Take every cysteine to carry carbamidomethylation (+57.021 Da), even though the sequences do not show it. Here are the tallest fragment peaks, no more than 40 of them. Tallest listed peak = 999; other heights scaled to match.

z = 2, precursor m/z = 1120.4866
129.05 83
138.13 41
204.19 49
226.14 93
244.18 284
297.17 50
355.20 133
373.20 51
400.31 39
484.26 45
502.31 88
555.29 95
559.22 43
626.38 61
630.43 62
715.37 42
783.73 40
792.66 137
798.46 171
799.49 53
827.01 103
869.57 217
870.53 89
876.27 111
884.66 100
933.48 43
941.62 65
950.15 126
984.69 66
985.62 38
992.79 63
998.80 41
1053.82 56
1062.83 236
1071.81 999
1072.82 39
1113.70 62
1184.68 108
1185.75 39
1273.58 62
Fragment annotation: no assignments
Best match: not identified
Measured neutral mass: 2238.959 Da

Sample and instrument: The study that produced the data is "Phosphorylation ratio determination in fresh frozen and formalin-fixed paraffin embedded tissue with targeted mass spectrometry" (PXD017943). Organism: Homo sapiens. The sample: material: fresh frozen brain tissue; clinical group: normal brain. Spectrometer: Orbitrap Fusion Lumos. Low-resolution MS/MS; allow 0.5 m/z on fragment masses.